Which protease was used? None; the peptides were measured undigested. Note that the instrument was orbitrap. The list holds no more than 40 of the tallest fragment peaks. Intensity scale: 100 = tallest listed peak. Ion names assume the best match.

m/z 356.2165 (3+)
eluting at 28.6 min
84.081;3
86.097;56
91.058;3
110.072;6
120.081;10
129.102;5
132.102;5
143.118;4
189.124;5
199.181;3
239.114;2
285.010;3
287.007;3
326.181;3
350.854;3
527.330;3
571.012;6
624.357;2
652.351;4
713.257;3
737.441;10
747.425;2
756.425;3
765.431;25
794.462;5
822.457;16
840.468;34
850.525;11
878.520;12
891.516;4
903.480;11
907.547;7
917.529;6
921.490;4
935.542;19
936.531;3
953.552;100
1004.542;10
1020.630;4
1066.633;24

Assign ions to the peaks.
y1 (132.102) | y2 (189.124) | y3 (326.181) | y7 (840.468) | y8 (953.552) | b7 (878.520) | b8 (935.542) | y7-H2O (822.457) | y8-NH3 (936.531) | b8-H2O (917.529) | a2 (199.181) | a7 (850.525) | a8 (907.547) | prec (1066.633) | internal TH (239.114) | internal LREK (527.330) | K-NH3 immonium (84.081) | L/I immonium (86.097) | H immonium (110.072)

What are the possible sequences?
LLREKTHGL
Estimated confidence: secure